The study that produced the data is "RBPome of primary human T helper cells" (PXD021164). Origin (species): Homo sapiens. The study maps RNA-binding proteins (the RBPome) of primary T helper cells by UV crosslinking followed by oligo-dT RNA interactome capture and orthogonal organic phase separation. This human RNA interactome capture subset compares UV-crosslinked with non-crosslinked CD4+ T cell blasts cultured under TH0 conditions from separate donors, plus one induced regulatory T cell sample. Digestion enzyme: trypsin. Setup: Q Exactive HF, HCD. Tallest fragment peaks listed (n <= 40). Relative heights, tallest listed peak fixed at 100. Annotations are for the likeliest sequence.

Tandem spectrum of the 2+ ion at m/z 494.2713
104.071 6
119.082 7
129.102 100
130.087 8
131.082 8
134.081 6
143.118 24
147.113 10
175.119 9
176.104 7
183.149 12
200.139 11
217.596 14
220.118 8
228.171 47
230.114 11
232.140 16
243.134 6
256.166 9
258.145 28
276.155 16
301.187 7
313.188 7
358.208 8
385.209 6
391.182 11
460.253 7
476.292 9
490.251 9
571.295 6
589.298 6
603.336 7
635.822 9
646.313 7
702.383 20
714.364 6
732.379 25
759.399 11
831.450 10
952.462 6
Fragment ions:
ion	m/z
a1+	129.102
y1-NH3+	130.087
y1+	147.113
a2+	228.171
internal EI	243.134
b2+	256.166
y2-H2O+	258.145
y2+	276.155
b3+	385.209
y3+	391.182
y4+	490.251
y5+	603.336
y6-H2O+	714.364
y6+	732.379
y7+	831.450
Match: (+57.02)-VVEIVDEK - 0.85
Mods: carbamidomethylation on the N-terminus; Molecular formula: C43H74N10O16; Calculated mass: 986.5284 Da; Precursor mass error: -0.4 ppm; Matched intensity: 55%; Bond coverage: 7 of 7; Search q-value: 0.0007; Measured neutral mass: 986.528 Da